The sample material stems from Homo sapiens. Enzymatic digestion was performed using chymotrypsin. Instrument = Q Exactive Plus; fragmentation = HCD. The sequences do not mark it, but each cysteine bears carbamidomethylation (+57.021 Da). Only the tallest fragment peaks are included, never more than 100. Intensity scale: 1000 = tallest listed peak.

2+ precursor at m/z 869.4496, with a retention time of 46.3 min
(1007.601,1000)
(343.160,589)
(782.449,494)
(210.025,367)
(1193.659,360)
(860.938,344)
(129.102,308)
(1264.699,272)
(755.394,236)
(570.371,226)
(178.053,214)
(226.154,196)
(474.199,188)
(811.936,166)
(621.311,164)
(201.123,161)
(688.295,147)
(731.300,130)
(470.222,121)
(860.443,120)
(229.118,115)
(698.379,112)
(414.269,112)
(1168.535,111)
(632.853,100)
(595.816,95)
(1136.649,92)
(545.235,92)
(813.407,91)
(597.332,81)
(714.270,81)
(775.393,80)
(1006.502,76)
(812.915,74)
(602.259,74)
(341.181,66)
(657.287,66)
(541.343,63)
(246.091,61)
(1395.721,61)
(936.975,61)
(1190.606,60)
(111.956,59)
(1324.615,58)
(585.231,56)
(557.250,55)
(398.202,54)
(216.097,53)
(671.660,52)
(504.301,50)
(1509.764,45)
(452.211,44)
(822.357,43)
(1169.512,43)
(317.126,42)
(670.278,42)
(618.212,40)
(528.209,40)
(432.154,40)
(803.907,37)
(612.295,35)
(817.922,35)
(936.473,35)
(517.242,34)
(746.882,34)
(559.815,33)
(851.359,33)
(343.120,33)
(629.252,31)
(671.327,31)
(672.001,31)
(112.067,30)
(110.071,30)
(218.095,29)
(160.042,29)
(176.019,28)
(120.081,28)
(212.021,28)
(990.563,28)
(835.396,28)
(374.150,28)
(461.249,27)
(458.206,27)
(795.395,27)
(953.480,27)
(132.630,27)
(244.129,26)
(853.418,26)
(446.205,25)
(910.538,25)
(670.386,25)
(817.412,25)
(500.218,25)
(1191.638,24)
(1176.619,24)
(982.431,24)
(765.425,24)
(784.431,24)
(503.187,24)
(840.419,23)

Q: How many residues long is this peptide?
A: Length: 16 residues.

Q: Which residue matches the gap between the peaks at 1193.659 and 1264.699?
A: The spacing comes out at 71.040. That corresponds to alanine (A), residue mass 71.037.

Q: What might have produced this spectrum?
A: DINMAGEPKPDRPKGL
Chance of being right: 99%

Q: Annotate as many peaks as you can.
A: 414.269 y4; 570.371 y5; 782.449 y7; 910.538 y8; 1007.601 y9; 504.301 y9++; 1136.649 y10; 1193.659 y11; 597.332 y11++; 1264.699 y12; 632.853 y12++; 1395.721 y13; 698.379 y13++; 1509.764 y14; 755.394 y14++; 811.936 y15++; 229.118 b2; 343.160 b3; 474.199 b4; 545.235 b5; 602.259 b6; 731.300 b7; 1168.535 b11; 1324.615 b12; 775.393 b14++; 803.907 b15++; 765.425 y7-NH3; 990.563 y9-NH3; 559.815 y10-H2O++; 1176.619 y11-NH3; 746.882 y14-NH3++; 528.209 b5-NH3; 585.231 b6-NH3; 714.270 b7-NH3; 470.222 b9-NH3++; 795.395 b15-NH3++; 201.123 a2; 446.205 a4; 517.242 a5; 860.443 prec-H2O++; 860.938 prec-NH3++; 218.095 internal NM-CO; 226.154 internal PK; 246.091 internal NM; 317.126 internal NMA; 341.181 internal KPD; 374.150 internal NMAG

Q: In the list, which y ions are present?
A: y4, y5, y7, y8, y9, y10, y11, y12, y13, y14 and y15.

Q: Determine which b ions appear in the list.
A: b2, b3, b4, b5, b6, b7, b11, b12, b14 and b15.